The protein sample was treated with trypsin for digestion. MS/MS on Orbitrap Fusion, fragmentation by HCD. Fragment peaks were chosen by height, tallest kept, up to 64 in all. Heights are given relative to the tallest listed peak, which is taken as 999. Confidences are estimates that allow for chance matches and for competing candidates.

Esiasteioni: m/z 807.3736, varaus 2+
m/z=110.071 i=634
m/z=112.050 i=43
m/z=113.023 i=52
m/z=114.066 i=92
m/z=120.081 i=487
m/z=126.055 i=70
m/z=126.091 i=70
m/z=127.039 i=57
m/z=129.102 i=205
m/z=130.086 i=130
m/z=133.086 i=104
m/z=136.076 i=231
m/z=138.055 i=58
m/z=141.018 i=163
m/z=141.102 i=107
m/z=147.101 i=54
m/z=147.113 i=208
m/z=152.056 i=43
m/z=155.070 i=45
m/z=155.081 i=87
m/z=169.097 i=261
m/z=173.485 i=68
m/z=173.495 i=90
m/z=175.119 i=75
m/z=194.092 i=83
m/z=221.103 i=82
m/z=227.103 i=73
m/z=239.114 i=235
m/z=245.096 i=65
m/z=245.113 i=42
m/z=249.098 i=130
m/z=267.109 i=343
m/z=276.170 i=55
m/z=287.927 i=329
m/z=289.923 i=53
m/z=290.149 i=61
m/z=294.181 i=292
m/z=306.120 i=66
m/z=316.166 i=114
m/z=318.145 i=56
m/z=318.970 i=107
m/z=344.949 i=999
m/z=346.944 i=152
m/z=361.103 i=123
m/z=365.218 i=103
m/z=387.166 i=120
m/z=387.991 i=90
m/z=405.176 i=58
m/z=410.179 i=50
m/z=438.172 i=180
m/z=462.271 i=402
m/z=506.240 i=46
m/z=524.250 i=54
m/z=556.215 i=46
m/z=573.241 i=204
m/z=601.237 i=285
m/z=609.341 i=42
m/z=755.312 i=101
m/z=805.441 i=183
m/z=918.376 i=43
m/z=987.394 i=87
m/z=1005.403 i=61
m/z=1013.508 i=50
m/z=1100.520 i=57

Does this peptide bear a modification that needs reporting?
None to report.

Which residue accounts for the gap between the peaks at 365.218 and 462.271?
The step is 97.053; proline (P) has residue mass 97.053 and matches it.

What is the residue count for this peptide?
A total of 14 residues.

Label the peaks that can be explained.
y1 +K 147.113
y2 +F 294.181
y3 +A 365.218
y4 +P 462.271
y5 +F 609.341
y9 1013.508
b2 +HE 267.109
b4 +GN 438.172
b5 +Y 601.237
b7 +PG 755.312
b8 +Y 918.376
b9 +S 1005.403
y1-H2O 129.102
y1-NH3 130.086
y2-H2O 276.170
b2-H2O 249.098
b3-H2O 306.120
b9-H2O 987.394
a2 239.114
a4 410.179
a5 573.241
internal PA-CO 141.102
internal PG 155.081
internal PA 169.097
internal FPA 316.166
internal YPG 318.145
internal PGYS 405.176
Imm-H 110.071
Imm-F 120.081
Imm-Y 136.076

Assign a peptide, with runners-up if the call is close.
HEGNYPGYSFPAFK
Reliability: 0.99

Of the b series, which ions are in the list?
b2, b4, b5, b7, b8 and b9.

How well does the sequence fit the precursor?
With a calculated m/z of 807.3728, the error comes to +1.0 ppm.